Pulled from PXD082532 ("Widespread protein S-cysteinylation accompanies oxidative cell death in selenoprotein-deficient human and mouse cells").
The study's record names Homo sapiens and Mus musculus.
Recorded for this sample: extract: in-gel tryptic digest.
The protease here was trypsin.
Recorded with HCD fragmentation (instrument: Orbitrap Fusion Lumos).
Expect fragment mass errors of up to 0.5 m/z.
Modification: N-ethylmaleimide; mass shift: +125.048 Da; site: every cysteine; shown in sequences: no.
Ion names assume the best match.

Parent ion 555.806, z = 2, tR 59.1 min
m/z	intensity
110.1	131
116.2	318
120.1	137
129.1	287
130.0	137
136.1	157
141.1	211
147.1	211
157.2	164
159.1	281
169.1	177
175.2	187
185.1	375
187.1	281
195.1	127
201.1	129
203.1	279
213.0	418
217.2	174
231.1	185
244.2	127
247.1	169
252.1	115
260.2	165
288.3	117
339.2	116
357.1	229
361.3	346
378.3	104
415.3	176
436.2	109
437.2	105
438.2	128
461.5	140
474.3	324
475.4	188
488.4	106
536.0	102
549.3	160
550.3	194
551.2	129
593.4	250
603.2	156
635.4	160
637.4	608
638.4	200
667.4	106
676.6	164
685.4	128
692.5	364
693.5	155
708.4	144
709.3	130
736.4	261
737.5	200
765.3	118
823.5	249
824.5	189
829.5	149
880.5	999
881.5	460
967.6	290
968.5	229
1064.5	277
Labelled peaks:
a(1): 116.2
y(1)-18: 129.1
imm Y: 136.1
y(1): 147.1
a(2): 203.1
b(2): 231.1
y(2): 260.2
b(4)-18: 357.1
y(3): 361.3
y(4): 474.3
y(5): 637.4
y(5) M+1: 638.4
y(6): 736.4
y(7): 823.5
y(8): 880.5
y(8) M+1: 881.5
y(9): 967.6
y(9) M+1: 968.5
Best candidate: [Acetyl]-TSGSVYITLK
Est. probability: 80%
Neutral mass: 1109.597 Da